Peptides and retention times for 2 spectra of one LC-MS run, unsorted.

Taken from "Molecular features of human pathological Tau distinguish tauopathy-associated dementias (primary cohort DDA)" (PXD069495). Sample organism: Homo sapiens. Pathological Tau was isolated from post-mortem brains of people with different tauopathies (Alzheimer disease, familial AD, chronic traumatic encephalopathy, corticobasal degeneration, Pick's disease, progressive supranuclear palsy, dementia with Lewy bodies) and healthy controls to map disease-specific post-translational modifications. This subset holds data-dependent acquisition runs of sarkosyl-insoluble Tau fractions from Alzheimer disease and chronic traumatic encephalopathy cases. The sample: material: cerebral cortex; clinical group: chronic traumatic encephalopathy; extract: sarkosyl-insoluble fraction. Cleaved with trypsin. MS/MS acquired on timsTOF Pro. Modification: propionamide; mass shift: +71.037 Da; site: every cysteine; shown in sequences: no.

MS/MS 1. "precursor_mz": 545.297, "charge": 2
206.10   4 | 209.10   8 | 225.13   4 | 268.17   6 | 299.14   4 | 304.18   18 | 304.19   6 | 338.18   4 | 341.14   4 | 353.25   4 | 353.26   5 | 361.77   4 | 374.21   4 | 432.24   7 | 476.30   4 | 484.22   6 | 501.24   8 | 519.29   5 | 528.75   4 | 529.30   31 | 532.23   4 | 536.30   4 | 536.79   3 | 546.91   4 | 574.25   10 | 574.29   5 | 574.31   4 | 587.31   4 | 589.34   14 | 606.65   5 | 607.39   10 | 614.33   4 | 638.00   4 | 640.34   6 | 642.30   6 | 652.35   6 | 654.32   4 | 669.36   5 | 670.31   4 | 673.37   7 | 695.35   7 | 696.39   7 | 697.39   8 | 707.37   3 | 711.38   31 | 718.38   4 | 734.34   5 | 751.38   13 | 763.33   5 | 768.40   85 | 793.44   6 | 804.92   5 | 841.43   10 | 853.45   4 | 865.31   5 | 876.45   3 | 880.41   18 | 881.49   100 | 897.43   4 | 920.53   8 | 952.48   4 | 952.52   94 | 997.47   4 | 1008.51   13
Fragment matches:
m/z 338.18: y2
m/z 501.24: y3
m/z 614.33: y4
m/z 711.38: y5
m/z 768.40: y6
m/z 881.49: y7
m/z 952.52: y8
m/z 209.10: b2
m/z 589.34: b6
m/z 484.22: y3-NH3
m/z 751.38: y6-NH3
m/z 304.18: b3-H2O
m/z 374.21: internal PIY
Likeliest peptide: HALGPIYYR
Probability correct: 99%
tR = 33.4 min

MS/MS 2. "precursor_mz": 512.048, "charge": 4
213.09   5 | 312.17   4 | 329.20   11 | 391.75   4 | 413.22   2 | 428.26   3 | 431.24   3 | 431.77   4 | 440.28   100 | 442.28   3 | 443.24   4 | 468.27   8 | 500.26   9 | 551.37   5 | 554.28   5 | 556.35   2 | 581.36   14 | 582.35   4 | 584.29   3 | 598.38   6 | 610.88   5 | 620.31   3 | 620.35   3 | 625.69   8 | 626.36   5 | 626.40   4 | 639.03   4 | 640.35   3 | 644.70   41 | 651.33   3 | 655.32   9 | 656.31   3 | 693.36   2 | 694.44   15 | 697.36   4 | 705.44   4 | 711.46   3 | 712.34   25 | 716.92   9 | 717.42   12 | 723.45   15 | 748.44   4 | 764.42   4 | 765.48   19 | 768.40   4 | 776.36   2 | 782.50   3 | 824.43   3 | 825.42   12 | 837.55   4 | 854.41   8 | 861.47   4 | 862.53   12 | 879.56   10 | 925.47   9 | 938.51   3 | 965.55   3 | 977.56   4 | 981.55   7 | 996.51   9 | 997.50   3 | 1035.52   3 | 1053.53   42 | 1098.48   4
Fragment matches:
m/z 329.20: y3
m/z 598.38: y5
m/z 782.50: y7
m/z 391.75: y7²⁺
m/z 879.56: y8
m/z 440.28: y8²⁺
m/z 610.88: y11²⁺
m/z 716.92: y13²⁺
m/z 625.69: y17³⁺
m/z 644.70: y18³⁺
m/z 825.42: b8
m/z 413.22: b8²⁺
m/z 938.51: b9
m/z 312.17: y3-NH3
m/z 468.27: y4-NH3
m/z 581.36: y5-NH3
m/z 694.44: y6-NH3
m/z 765.48: y7-NH3
m/z 862.53: y8-NH3
m/z 431.77: y8-NH3²⁺
m/z 977.56: y9-NH3
m/z 213.09: internal PD
m/z 443.24: internal ATNR
m/z 551.37: internal PAILR
m/z 554.28: internal PDIID
m/z 717.42: y13²⁺ 13C
Likeliest peptide: IGATNRPDIIDPAILRPGR
Probability correct: 99%
tR = 58.2 min